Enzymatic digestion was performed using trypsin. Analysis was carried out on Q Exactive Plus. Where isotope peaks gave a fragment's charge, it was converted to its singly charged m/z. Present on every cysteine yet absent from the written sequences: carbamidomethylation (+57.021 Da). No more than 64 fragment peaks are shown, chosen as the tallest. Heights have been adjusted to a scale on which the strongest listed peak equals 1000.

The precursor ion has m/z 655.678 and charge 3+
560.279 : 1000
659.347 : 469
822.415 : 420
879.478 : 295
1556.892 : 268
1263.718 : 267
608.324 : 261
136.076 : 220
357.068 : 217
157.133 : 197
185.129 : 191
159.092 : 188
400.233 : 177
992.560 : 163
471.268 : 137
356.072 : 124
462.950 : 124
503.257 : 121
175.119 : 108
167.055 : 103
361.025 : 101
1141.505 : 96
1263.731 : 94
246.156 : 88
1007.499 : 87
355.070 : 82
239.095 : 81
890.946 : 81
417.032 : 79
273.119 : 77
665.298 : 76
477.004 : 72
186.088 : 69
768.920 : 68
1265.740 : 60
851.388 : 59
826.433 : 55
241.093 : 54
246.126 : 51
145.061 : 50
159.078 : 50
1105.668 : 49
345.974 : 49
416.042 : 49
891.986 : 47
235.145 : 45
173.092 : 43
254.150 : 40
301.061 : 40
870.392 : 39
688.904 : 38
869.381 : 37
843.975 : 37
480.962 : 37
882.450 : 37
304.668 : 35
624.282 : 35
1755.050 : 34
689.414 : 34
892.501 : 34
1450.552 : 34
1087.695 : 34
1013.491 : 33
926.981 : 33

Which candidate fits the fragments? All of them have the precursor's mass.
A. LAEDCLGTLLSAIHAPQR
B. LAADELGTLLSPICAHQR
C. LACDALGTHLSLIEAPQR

Choose A, LAEDCLGTLLSAIHAPQR.

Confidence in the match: 0.99
Matched peaks: y1+ 175.119 | y3+ 400.233 | y4+ 471.268 | y5+ 608.324 | y5++ 304.668 | y8+ 879.478 | y9+ 992.560 | y12+ 1263.718 | y13++ 688.904 | y14++ 768.920 | y15++ 826.433 | y16++ 890.946 | b2+ 185.129 | y16-NH3++ 882.450 | a2+ 157.133